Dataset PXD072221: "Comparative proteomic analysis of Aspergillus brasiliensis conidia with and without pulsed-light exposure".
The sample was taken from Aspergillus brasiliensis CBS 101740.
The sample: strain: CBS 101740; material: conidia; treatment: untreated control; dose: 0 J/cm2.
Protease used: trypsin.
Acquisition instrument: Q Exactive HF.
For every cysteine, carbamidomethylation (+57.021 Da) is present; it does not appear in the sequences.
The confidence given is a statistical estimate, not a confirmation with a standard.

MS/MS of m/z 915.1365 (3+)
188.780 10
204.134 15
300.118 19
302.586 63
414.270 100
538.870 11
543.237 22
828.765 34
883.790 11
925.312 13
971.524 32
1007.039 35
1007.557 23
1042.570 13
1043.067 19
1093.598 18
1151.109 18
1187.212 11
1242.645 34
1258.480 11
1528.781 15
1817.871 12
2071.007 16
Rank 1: GAMPSDTAAGSSSAAGLVDKGKEAAVPLGK
How sure: 60%
Measured neutral mass: 2742.388 Da
Assignments: y2 = 204.134 | int PSD = 300.118 | y4 = 414.270 | int PSDTAA = 543.237 | y27+++ = 828.765 | y21++ = 971.524 | y22++ = 1007.039 | y23++ = 1042.570 | y23++ isotope = 1043.067 | y27++ = 1242.645